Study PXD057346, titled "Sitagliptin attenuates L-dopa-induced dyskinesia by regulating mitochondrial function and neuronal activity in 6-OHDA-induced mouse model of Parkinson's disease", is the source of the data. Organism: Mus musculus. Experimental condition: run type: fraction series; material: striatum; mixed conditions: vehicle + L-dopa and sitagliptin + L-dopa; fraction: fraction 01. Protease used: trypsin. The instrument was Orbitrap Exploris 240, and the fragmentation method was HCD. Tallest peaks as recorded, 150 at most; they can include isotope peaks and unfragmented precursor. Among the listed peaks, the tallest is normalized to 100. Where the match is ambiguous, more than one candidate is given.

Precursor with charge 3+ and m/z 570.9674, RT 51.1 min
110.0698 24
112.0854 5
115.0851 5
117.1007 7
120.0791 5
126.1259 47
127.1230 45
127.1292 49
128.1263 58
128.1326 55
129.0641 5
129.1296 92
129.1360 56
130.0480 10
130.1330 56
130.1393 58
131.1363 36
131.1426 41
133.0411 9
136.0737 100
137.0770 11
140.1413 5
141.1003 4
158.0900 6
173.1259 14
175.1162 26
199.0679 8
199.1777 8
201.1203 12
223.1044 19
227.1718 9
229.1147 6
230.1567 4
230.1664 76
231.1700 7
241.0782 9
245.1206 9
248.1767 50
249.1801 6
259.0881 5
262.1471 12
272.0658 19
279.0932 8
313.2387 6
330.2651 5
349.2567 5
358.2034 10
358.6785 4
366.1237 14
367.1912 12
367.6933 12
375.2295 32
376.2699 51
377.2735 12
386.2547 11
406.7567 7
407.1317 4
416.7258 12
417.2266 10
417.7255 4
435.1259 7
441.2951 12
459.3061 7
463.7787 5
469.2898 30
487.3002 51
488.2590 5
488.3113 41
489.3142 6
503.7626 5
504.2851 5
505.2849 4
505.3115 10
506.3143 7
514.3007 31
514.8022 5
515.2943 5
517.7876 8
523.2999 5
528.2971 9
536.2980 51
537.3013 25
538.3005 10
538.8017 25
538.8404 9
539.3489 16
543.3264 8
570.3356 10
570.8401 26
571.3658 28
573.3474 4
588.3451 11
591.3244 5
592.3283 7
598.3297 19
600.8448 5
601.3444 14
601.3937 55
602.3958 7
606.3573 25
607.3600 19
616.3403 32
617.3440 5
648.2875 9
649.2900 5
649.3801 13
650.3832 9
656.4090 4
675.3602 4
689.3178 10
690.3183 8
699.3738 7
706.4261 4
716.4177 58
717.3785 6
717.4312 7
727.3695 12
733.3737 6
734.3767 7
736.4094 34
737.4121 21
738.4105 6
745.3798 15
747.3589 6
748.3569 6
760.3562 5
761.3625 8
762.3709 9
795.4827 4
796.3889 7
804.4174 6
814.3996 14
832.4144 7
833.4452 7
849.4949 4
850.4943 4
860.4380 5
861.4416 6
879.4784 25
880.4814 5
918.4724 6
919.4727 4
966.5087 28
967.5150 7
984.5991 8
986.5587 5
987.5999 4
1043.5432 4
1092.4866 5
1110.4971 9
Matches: {"EK(+229.16)EESYDLILSR": "high"}
Chemical formula: C72[13C]4H124N17[15N]O26
Calculated monoisotopic mass: 1709.9039 Da
Error: -13.7 ppm
Matched intensity: 59%
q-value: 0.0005
Source protein: Glutathione S-transferase A4 (Gsta4, P24472)
Residues: 116-127
Organism: Mus musculus
Peaks accounted for: imm. R-NH3 at 112.09 | reporter at 126.13 | reporter at 127.12 | reporter at 127.13 | reporter at 128.13 | reporter at 128.13 | reporter at 129.13 | reporter at 129.14 | reporter at 130.13 | reporter at 130.14 | reporter at 131.14 | reporter at 131.14 | imm. Y at 136.07 | imm. Y 13C at 137.08 | y1-NH3 at 158.09 | int. LS-CO at 173.13 | y1 at 175.12 | int. LI-CO at 199.18 | int. LS at 201.12 | int. LI at 227.17 | int. DL at 229.11 | tag ion at 230.17 | tag ion 13C at 231.17 | int. EE-H2O at 241.08 | y2-NH3 at 245.12 | int. EE at 259.09 | y2 at 262.15 | int. YD at 279.09 | y3-NH3 at 358.20 | int. SYD at 366.12 | y3 at 375.23 | a2 at 459.31 | b2-H2O at 469.29 | b2 at 487.30 | y4 at 488.31 | y4 13C at 489.31 | a3 at 588.35 | b3-H2O at 598.33 | y5 at 601.39 | y5 13C at 602.40 | b3 at 616.34 | b3 13C at 617.34 | y6 at 716.42 | b4-H2O at 727.37 | b4 at 745.38 | a5 at 804.42 | b5-H2O at 814.40 | b5 at 832.41 | y7 at 879.48 | y7 13C at 880.48 | y8 at 966.51 | y8 13C at 967.52 | b7-H2O at 1092.49 | b7 at 1110.50